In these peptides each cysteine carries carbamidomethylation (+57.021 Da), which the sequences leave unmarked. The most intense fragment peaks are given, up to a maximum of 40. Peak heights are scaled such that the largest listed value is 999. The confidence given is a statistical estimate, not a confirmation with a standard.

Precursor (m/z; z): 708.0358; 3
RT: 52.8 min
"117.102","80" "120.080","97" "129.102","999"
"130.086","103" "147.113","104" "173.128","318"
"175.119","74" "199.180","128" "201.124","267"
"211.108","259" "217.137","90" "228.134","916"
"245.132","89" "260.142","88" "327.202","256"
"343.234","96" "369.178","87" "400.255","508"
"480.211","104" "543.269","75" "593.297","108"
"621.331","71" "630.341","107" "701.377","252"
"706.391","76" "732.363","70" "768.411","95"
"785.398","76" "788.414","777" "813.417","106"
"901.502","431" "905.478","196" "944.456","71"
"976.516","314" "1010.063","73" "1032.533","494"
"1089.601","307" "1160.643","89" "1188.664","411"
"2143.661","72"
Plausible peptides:
#1 EEKSLMIMKMISATEGPVK | secure
PTMs: none; Monoisotopic mass: 2121.0884 Da; Mass error: -1.3 ppm; Bond coverage: 10 of 18; Organism: Homo sapiens
Annotation:
m/z 147.113: y1+
m/z 343.234: y3+
m/z 400.255: y4+
m/z 630.341: y6+
m/z 701.377: y7+
m/z 788.414: y8+
m/z 901.502: y9+
m/z 1032.533: y10+
m/z 1160.643: y11+
m/z 768.411: y14++
m/z 129.102: y1-H2O+
m/z 130.086: y1-NH3+
m/z 369.178: b3-H2O+
m/z 813.417: b7-H2O+
m/z 944.456: b8-H2O+

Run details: Source organism: Homo sapiens. Ion dissociation was performed by HCD.